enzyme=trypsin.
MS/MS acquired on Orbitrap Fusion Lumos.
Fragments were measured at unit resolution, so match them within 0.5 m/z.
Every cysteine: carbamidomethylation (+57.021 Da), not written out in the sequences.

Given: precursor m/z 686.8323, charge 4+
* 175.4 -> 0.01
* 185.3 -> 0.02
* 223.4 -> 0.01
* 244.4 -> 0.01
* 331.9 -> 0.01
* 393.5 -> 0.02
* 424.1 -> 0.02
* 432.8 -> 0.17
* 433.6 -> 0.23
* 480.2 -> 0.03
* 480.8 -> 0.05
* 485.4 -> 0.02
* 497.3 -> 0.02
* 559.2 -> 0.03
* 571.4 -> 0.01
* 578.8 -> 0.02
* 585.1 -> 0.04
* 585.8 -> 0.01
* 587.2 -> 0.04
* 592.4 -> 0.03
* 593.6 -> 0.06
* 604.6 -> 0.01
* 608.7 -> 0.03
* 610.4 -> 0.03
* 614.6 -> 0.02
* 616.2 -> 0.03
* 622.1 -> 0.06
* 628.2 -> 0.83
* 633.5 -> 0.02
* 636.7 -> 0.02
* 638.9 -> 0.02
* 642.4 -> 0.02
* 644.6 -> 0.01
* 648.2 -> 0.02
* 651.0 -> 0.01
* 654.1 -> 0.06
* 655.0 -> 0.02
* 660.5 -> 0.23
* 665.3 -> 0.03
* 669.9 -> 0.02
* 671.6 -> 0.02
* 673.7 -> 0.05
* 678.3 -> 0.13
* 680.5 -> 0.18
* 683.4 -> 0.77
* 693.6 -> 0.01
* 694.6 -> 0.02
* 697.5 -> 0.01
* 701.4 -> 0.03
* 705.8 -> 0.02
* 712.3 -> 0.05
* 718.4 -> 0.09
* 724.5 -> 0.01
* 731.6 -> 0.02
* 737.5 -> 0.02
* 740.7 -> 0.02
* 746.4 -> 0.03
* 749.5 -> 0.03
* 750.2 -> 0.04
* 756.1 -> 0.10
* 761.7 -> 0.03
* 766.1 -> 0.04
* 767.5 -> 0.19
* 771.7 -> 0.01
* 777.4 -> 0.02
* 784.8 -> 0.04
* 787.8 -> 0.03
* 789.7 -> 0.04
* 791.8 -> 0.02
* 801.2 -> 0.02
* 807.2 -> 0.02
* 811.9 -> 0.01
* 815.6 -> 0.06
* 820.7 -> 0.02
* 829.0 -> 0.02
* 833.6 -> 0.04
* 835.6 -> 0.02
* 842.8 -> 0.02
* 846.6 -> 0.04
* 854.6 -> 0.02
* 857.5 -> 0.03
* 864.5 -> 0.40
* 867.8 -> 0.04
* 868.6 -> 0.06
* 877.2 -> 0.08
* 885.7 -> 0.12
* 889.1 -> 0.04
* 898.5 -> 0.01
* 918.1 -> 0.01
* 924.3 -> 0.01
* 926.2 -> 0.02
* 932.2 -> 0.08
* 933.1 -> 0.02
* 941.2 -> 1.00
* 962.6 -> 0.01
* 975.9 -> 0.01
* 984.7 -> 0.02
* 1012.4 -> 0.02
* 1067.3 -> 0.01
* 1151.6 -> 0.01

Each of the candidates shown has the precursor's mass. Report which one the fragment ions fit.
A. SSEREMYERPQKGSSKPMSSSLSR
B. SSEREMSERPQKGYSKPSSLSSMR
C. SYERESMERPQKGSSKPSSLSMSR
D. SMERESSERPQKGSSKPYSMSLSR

Result: C, SYERESMERPQKGSSKPSSLSMSR. Match counts for b and y ions: 18 for A, 20 for B, 27 for C and 13 for D.

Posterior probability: 99%
Ion assignments:
432.8,y8++
480.2,y4
593.6,y5
680.5,y6
718.4,b19+++
749.5,y7-H2O
756.1,b20+++
767.5,y7
833.6,b14++
864.5,y8
877.2,b15++
941.2,b16++
1012.4,b8